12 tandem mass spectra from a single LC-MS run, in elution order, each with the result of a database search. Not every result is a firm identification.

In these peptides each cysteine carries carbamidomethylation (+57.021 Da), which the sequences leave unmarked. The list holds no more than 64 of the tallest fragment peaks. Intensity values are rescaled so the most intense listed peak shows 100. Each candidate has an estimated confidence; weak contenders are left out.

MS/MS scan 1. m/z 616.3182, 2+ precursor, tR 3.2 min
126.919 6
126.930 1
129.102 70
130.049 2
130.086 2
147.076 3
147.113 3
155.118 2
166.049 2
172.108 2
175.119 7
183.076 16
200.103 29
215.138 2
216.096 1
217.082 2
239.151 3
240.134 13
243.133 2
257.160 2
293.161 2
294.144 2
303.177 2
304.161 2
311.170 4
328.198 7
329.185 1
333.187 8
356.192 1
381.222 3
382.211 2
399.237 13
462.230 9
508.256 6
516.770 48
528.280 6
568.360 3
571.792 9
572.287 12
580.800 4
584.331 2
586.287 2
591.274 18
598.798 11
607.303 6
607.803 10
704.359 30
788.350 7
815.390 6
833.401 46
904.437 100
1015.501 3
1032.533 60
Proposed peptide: AQKAELEETGR
Conf.: 99%
Mods: none | Matched intensity: 75% | Measured neutral mass: 1230.622 Da
Annotated peaks: y1 (175.119), y3 (333.187), y4 (462.230), y5 (591.274), y6 (704.359), y7 (833.401), y8 (904.437), y9 (1032.533), y9++ (516.770), y10++ (580.800), b2 (200.103), b3 (328.198), b4 (399.237), b5 (528.280), y7-H2O (815.390), y9-NH3 (1015.501), y9-NH3++ (508.256), y10-H2O++ (571.792), y10-NH3++ (572.287), b2-NH3 (183.076), b3-NH3 (311.170), b4-H2O (381.222), b4-NH3 (382.211), a2 (172.108), p-NH3++ (607.803), internal EL-CO (215.138), internal EL (243.133), internal QK (257.160), internal KAE (329.185)

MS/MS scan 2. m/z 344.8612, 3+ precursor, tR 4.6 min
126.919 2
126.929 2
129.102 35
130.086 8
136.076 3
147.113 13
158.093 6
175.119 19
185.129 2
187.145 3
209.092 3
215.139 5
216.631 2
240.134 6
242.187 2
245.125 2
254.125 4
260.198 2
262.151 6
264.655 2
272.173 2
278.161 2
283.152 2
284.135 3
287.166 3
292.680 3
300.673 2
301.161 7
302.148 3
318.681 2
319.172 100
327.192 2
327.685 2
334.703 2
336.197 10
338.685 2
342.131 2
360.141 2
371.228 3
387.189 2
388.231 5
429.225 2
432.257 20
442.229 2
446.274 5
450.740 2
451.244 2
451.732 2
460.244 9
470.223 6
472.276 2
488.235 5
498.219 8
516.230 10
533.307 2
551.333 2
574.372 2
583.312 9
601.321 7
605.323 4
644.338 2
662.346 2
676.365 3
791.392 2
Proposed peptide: IKEETIGSR
Conf.: 99%
Mods: none | Matched intensity: 57% | Measured neutral mass: 1031.562 Da
Annotated peaks: y1 (175.119), y2 (262.151), y3 (319.172), y4 (432.257), y4++ (216.631), y5 (533.307), y6 (662.346), y7 (791.392), y8++ (460.244), b2 (242.187), b3 (371.228), b5 (601.321), b5++ (301.161), y1-NH3 (158.093), y2-NH3 (245.125), y3-NH3 (302.148), y6-H2O (644.338), y7-H2O++ (387.189), y8-H2O++ (451.244), y8-NH3++ (451.732), b5-H2O (583.312), internal TI-CO (187.145), internal TI (215.139), internal EET-H2O (342.131), internal EET (360.141), internal KEET (488.235)

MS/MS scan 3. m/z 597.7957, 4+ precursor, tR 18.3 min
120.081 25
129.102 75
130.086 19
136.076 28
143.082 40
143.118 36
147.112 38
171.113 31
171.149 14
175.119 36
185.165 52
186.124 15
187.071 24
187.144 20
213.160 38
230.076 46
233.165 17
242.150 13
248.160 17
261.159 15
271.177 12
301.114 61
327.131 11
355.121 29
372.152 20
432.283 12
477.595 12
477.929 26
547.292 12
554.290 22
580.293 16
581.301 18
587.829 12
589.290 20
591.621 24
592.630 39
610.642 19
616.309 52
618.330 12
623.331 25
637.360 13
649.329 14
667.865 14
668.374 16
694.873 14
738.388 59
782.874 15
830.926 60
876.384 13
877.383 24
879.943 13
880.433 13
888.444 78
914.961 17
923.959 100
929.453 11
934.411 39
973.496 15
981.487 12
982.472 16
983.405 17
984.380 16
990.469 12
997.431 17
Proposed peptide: AANDAVAN[Deamidated]GQSDVVKERDDAITK
Conf.: 99%
Mods: deamidation on N8 | Matched intensity: 58% | Measured neutral mass: 2387.154 Da
Annotated peaks: y1 (147.112), y2 (248.160), y4 (432.283), y10++ (587.829), y11++ (637.360), y12++ (694.873), y13++ (738.388), y15++ (830.926), y15+++ (554.290), y16++ (888.444), y16+++ (592.630), y17++ (923.959), y17+++ (616.309), y18++ (973.496), y18+++ (649.329), b2 (143.082), b4 (372.152), y1-H2O (129.102), y1-NH3 (130.086), y17-H2O++ (914.961), b4-NH3 (355.121), b11-NH3 (983.405), internal AV-CO (143.118), internal AV (171.113), internal DA (187.071), internal ND (230.076), internal AVA (242.150), internal AND (301.114)

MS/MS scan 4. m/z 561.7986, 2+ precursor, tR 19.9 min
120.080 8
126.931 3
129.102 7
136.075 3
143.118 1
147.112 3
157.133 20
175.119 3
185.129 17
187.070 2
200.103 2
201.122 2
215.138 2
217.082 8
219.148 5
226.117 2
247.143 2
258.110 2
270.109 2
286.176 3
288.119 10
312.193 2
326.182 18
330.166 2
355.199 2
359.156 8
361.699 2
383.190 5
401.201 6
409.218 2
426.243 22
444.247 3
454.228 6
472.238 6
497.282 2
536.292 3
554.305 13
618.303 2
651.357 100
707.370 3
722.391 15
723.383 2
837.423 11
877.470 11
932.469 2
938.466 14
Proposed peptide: ALTDAPGAPGRP
Conf.: 99%
Mods: none | Matched intensity: 80% | Measured neutral mass: 1121.583 Da
Annotated peaks: y4 (426.243), y5 (497.282), y6 (554.305), y7 (651.357), y7++ (326.182), y8 (722.391), y8++ (361.699), y9 (837.423), y10 (938.466), b2 (185.129), b3 (286.176), b4 (401.201), b5 (472.238), y4-NH3 (409.218), b4-H2O (383.190), b5-H2O (454.228), a2 (157.133), a5 (444.247), internal DA (187.070), internal LT (215.138), internal TD (217.082), internal APG (226.117), internal TDA-H2O (270.109), internal TDA (288.119), internal LTD (330.166), internal PGAPGR (536.292)

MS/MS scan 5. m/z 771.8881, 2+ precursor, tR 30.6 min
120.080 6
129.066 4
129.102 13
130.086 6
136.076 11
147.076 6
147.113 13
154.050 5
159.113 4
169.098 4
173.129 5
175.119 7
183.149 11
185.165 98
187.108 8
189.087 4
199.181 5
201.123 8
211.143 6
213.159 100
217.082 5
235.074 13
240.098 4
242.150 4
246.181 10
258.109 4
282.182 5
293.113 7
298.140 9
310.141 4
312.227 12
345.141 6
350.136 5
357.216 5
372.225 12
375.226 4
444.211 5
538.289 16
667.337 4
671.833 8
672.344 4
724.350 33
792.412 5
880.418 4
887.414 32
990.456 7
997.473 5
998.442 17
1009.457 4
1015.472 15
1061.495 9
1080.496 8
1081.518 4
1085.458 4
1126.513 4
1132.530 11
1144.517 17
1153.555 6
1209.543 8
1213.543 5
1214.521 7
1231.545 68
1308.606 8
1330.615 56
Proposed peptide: unassigned
Measured neutral mass: 1541.762 Da

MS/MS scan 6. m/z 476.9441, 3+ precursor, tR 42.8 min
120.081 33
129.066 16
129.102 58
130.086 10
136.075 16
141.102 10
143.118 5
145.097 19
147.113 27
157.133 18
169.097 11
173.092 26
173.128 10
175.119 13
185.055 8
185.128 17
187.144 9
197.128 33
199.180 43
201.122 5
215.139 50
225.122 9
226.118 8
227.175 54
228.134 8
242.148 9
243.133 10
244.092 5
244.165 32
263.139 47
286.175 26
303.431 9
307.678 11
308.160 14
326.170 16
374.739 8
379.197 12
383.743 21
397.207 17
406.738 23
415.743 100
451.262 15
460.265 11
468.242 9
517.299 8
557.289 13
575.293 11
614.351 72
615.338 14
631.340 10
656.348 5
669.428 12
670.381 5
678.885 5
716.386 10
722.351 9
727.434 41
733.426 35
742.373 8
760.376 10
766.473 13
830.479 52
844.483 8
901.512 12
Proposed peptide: AGIKLQTTEELPK selected as M+1
Conf.: 85%
Mods: none | Matched intensity: 15% | Measured neutral mass: 1427.810 Da (M+1 peak)
Annotated peaks: y1 (147.113), y2 (244.165), y5 (615.338), y6 (716.386), y12++ (678.885), b2 (129.066), b3 (242.148), y1-H2O (129.102), y1-NH3 (130.086), y12-NH3++ (670.381)

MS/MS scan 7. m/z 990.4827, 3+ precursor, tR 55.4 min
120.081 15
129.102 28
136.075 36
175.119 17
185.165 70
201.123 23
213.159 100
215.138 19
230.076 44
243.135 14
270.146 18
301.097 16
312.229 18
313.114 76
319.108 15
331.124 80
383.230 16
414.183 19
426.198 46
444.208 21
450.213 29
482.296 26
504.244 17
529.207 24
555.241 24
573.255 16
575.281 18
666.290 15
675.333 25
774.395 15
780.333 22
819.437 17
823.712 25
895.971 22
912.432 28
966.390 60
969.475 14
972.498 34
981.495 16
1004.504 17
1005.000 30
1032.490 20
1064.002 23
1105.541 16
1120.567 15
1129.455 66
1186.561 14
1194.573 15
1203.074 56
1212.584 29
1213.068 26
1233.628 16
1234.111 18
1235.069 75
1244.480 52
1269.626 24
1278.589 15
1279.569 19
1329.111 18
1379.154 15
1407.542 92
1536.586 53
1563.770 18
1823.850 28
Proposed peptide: CASILGQGGTSIPDVTESCGYVADQVKR selected as M+1
Conf.: 60%
Measured neutral mass: 2968.426 Da (M+1 peak)
Annotated peaks: y1 (175.119), y16 (1823.850), y16++ (912.432), y23++ (1212.584), b3 (319.108), b11 (1032.490), b3-H2O (301.097), b4-H2O (414.183), immonium Y (136.075)

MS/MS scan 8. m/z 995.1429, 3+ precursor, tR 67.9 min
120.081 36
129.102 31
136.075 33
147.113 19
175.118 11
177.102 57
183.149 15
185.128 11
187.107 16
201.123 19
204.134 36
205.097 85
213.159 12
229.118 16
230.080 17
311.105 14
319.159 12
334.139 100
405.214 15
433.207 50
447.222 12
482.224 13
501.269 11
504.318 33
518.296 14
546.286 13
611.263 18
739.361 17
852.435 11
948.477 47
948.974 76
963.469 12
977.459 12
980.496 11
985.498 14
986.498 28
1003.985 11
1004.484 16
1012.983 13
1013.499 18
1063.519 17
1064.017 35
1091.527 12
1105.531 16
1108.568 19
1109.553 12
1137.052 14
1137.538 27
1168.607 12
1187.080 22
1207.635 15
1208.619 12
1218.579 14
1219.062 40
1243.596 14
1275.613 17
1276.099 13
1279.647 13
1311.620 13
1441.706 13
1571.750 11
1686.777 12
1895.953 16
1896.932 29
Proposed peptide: GFEVLYM[Oxidation]TEPIDEYAVQ[Deamidated]QLKEYDGK selected as M+1
Conf.: 85%
Mods: oxidation on M7 and deamidation on Q17 | Matched intensity: 72% | Measured neutral mass: 2982.407 Da (M+1 peak)
Annotated peaks: y1 (147.113), y2 (204.134), y3 (319.159), y4 (482.224), y5 (611.263), y6 (739.361), y7 (852.435), y8 (980.496), y9 (1109.553), y10 (1208.619), y11 (1279.647), y13 (1571.750), y14 (1686.777), y16 (1896.932), y16++ (948.974), y17++ (1013.499), y18++ (1064.017), y19++ (1137.538), y20++ (1219.062), y21++ (1275.613), b2 (205.097), b3 (334.139), b4 (433.207), b5 (546.286), y1-H2O (129.102), y2-NH3 (187.107), y8-NH3 (963.469), y9-H2O (1091.527), y17-H2O++ (1004.484), y19-CH4SO++ (1105.531), y21-CH4SO++ (1243.596), a2 (177.102), a4 (405.214), a5 (518.296), internal EV-CO (201.123), internal VL (213.159), internal EV (229.118), internal YM[Oxidation] (311.105), immonium F (120.081), immonium Y (136.075)

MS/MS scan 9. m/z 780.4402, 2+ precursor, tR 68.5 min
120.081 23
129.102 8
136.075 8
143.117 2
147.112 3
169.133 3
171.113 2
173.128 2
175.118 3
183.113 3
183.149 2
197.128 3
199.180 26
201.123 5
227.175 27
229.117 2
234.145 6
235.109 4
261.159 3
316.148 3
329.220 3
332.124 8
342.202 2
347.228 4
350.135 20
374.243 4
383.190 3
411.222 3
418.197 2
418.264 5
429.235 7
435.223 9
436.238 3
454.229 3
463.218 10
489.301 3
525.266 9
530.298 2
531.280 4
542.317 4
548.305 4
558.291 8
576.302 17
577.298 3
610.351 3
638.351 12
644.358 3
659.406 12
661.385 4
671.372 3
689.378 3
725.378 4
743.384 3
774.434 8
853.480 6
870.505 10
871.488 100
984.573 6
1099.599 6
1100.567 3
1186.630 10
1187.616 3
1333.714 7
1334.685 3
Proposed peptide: LLFSDIPN[Deamidated]GLAAISK
Conf.: 99%
Mods: deamidation on N8 | Matched intensity: 77% | Measured neutral mass: 1558.866 Da
Annotated peaks: y1 (147.112), y2 (234.145), y3 (347.228), y4 (418.264), y5 (489.301), y7 (659.406), y8 (774.434), y9 (871.488), y10 (984.573), y11 (1099.599), y12 (1186.630), b2 (227.175), b3 (374.243), b5 (576.302), b6 (689.378), y1-H2O (129.102), y3-H2O (329.220), y9-H2O (853.480), b5-H2O (558.291), b6-H2O (671.372), a2 (199.180), a5 (548.305), internal GL-CO (143.117), internal GL (171.113), internal IS-CO (173.128), internal IS-H2O (183.113), internal IS (201.123), internal DI (229.117), internal FS (235.109), internal LF (261.159), internal SDI (316.148), internal FSD-H2O (332.124), internal FSD (350.135), internal IPN[Deamidated]G (383.190), internal PN[Deamidated]GLA (454.229), internal LFSD (463.218), internal PN[Deamidated]GLAA (525.266), immonium F (120.081)

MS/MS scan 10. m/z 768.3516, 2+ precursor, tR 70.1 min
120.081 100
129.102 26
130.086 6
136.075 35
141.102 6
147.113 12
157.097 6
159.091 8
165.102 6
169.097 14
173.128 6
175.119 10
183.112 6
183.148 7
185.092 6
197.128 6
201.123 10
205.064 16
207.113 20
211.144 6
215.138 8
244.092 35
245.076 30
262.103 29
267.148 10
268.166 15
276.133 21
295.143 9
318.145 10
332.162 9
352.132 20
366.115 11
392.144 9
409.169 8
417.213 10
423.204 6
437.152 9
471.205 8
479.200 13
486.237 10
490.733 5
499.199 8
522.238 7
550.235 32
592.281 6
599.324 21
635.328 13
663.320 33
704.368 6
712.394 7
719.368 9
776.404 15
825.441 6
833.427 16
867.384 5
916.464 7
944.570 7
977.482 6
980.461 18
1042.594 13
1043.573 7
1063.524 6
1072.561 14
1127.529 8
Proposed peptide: LAMM[Dioxidation]AIIGM[Oxidation]FFQD
Conf.: 50%
Other contenders: LAM[Dioxidation]MAIIGM[Oxidation]FFQD, 35%
Same sequence; the site is what is uncertain.
Measured neutral mass: 1534.689 Da
Annotated peaks, taking the likeliest candidate: y2 (262.103), y3 (409.169), b4 (479.200), b5 (550.235), b6 (663.320), b7 (776.404), b8 (833.427), b9 (980.461), b10 (1127.529), y2-H2O (244.092), y2-NH3 (245.076), y3-NH3 (392.144), b9-CH4SO (916.464), b10-CH4SO (1063.524), a5 (522.238), a6 (635.328), internal IGM[Oxidation] (318.145), internal GM[Oxidation]F (352.132), internal AMM[Dioxidation] (366.115), internal FFQ (423.204), internal AMM[Dioxidation]A (437.152), internal GM[Oxidation]FF (499.199), immonium F (120.081)

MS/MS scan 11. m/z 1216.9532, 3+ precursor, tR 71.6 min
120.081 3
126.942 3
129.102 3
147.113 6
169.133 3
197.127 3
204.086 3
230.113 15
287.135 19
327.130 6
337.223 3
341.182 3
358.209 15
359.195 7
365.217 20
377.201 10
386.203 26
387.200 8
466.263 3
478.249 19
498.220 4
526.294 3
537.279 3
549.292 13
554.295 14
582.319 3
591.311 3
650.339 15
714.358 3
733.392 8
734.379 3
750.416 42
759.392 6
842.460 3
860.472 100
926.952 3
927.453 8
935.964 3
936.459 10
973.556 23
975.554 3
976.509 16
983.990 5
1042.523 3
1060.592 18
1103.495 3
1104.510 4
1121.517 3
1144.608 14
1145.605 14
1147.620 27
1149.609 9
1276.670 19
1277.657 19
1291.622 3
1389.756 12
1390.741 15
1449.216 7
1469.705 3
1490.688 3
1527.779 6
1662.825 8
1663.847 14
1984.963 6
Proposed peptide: TQGVPAPVPELAPADVDQTVGSELESSLPLTATTEK selected as M+1
Conf.: 70%
Other contenders: TQGVPAPVPELAPADVDQ[Deamidated]TVGSELESSLPLTATTEK, 30%
A deamidated peptide is hard to tell from a heavier isotope of the unmodified one.
Measured neutral mass: 3647.838 Da (M+1 peak)
Annotated peaks, taking the likeliest candidate: y1 (147.113), y3 (377.201), y4 (478.249), y5 (549.292), y6 (650.339), y8 (860.472), y9 (973.556), y10 (1060.592), y11 (1147.620), y12 (1276.670), y13 (1389.756), y16 (1662.825), b2 (230.113), b3 (287.135), b4 (386.203), b6 (554.295), b8 (750.416), b10 (976.509), y1-H2O (129.102), y3-H2O (359.195), y8-H2O (842.460), b8-NH3 (733.392), a4 (358.209), internal VP-CO (169.133), internal VP (197.127), internal VPAP (365.217), internal PADVD (498.220), internal PAPVPE (591.311)

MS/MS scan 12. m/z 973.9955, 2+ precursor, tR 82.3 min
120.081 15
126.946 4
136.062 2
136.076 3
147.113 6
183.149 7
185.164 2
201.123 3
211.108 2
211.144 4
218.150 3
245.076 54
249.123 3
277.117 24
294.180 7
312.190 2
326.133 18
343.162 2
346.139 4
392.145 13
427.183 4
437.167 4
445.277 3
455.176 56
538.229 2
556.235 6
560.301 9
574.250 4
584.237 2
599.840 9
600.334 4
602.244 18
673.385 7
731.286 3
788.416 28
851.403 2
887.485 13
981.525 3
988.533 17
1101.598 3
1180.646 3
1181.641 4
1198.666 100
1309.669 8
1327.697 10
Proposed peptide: QVDEFEPLTVDIDNIAK selected as M+1
Conf.: 99%
Mods: none | Matched intensity: 89% | Measured neutral mass: 1945.976 Da (M+1 peak)
Annotated peaks: y1 (147.113), y2 (218.150), y4 (445.277), y5 (560.301), y6 (673.385), y7 (788.416), y8 (887.485), y9 (988.533), y10 (1101.598), y11 (1198.666), y11++ (599.840), y12 (1327.697), b3 (343.162), y2-NH3 (201.123), y11-H2O (1180.646), y11-NH3 (1181.641), y15-NH3++ (851.403), b2-NH3 (211.108), b3-NH3 (326.133), b4-NH3 (455.176), b5-NH3 (602.244), b6-NH3 (731.286), internal PL-CO (183.149), internal PL (211.144), internal DE (245.076), internal EF-CO (249.123), internal EF (277.117), internal PLT-H2O (294.180), internal PLT (312.190), internal DEF (392.145), immonium F (120.081)

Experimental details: The enzyme used for digestion was trypsin. Acquired with HCD fragmentation.